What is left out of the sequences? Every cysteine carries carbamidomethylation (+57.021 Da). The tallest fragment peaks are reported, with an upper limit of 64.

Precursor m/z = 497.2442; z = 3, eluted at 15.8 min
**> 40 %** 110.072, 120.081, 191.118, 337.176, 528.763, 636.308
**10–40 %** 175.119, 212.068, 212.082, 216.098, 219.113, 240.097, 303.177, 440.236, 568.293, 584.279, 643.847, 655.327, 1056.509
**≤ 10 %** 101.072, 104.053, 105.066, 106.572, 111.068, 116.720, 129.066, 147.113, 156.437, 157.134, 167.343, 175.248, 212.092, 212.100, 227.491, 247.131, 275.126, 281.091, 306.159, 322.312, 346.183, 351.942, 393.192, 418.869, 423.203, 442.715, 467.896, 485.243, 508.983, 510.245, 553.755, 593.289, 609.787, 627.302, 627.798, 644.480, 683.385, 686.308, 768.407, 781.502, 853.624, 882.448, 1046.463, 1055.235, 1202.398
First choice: AFSQSSNLSQHQR (confidence 0.99)
PTMs: none | Elemental formula: C61H96N22O22 | Theoretical neutral mass: 1488.7070 Da | Error: +2.6 ppm | Matched intensity: 63% | Bonds covered: 10 of 12 | Species: Homo sapiens | Measured neutral mass: 1488.711 Da
Peak identities: Imm-Q 101.072, Imm-H 110.072, Imm-F 120.081, y1+ 175.119, a2+ 191.118, int(SQ) 216.098, b2+ 219.113, y2+ 303.177, y3+ 440.236, y8++ 485.243, y9++ 528.763, y4+ 568.293, y10-NH3++ 584.279, y11-H2O++ 627.302, y11-NH3++ 627.798, y11++ 636.308, y5+ 655.327, y6+ 768.407, y7+ 882.448, y9+ 1056.509

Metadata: Sample source (organism): Homo sapiens. Deep site-specific mapping of SUMO2/3 acceptor lysines in human U2OS cells using a lysine-deficient (K0) SUMO enrichment strategy, with analysis of co-modification by phosphorylation and other PTMs. Replicate preparations in several series were analysed both unfractionated and as peptide fractions. Recorded for this sample: strain: U2OS; material: cells; method: Q Exactive HF; fraction: F4. Proteins were digested with trypsin. For these spectra the fragmentation method was HCD.